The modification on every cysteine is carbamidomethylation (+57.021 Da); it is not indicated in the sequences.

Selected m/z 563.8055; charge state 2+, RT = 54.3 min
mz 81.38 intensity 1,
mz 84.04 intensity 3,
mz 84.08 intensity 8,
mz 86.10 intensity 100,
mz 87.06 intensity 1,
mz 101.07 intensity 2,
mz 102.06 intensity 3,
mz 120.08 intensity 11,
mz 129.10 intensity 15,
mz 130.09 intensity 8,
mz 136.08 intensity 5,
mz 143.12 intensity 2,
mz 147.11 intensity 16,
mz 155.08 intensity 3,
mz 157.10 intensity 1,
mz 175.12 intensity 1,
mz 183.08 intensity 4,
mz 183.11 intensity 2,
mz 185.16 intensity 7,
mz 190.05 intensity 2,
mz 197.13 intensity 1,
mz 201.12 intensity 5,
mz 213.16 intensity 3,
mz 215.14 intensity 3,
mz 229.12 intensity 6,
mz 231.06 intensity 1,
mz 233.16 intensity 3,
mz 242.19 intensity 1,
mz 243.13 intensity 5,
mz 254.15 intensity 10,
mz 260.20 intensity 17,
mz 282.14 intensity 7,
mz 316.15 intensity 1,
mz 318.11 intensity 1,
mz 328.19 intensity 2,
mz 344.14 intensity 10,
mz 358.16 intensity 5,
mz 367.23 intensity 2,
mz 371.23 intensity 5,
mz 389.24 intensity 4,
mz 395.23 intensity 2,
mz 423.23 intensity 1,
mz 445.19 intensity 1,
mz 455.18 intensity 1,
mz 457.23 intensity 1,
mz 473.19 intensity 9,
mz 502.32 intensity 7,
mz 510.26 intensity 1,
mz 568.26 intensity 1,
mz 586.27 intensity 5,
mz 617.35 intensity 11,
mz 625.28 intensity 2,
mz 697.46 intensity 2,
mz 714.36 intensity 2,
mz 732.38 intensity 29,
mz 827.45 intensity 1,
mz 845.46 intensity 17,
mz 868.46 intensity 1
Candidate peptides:
1) [-17.0265]-QAVLDDLEIK, probability 99%
Calculated mass: 1125.5918 Da
Precursor error: +4.2 ppm
Matched intensity: 88%
Cleavages seen: 8 of 9
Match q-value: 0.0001
From protein: Outer membrane efflux protein (Cthe_1764, A3DGA6)
Organism: Acetivibrio thermocellus
Order not fixed by the main ion series: Q1-A2
Peak annotations: immonium L/I 86.10; y6 732.38; y2 260.20; y7 845.46; y1 147.11; y1-H2O 129.10; y5 617.35; LDD internal 344.14; a3 254.15; DDLE internal 473.19; y1-NH3 130.09; immonium K-NH3 84.08; b3 282.14; VL-CO internal 185.16; y4 502.32; LD internal 229.12; LD-CO internal 201.12; y3-H2O 371.23; DLE internal 358.16; LE internal 243.13; b2 183.08; y3 389.24; a2 155.08; immonium E 102.06; VL internal 213.16; a1 84.04; LE-CO internal 215.14; b4 395.23; a4 367.23; immonium Q 101.07; b6 625.28; VLD internal 328.19; y6-H2O 714.36; DD internal 231.06; y2-H2O 242.19; b5 510.26; y7²⁺ 423.23; LDDL internal 457.23; y7-H2O 827.45

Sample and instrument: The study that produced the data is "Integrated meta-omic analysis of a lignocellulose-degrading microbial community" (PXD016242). Conditions of this sample: organism: SEM1b microbial consortium (Ruminiclostridium thermocellum, Coprothermobacter proteolyticus, Methanothermobacter thermautotrophicus and others); material: cells from culture; medium: spruce cellulose medium; time: 23 h. Enzyme used for proteolysis: trypsin. Mass spectrometer Q Exactive, fragmentation HCD.